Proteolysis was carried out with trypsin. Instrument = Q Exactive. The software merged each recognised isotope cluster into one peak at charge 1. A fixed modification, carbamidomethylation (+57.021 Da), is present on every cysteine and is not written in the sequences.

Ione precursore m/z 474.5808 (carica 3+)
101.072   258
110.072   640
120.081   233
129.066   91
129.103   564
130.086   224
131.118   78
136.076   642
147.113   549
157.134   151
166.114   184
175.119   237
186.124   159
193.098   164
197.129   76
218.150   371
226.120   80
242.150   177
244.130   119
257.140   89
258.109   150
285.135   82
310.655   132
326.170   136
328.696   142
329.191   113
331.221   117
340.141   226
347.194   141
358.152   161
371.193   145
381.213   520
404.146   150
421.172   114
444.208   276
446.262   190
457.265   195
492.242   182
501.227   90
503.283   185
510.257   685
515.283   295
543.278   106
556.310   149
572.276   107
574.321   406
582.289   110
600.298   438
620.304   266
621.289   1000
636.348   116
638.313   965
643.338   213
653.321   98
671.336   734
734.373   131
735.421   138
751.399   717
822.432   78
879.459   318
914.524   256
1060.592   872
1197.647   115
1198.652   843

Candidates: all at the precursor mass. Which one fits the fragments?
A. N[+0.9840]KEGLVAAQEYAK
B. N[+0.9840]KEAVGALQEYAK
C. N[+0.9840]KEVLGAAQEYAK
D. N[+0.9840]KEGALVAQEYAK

B, N[+0.9840]KEAVGALQEYAK.

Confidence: very high
Assignments: y(5)-NH3+ 621.289; y(5)+ 638.313; b(7)+ 671.336; y(6)+ 751.399; y(4)+ 510.257; immonium Y 136.076; y(1)-H2O+ 129.103; y(1)+ 147.113; y(3)+ 381.213; b(6)+ 600.298; y(2)+ 218.150; y(8)+ 879.459; a(5)+ 515.283; b(4)+ 444.208; y(5)-H2O+ 620.304; immonium Q 101.072; y(1)-NH3+ 130.086; a(7)+ 643.338; y(4)-H2O+ 492.242; LQ internal 242.150; QE internal 258.109; LQE internal 371.193; y(5)-H2O++ 310.655; y(6)-NH3+ 734.373; b(2)+ 244.130; QEY internal 421.172; b(6)-H2O+ 582.289; b(5)+ 543.278; b(7)-H2O+ 653.321; GA internal 129.066; b(2)-H2O+ 226.120; y(7)+ 822.432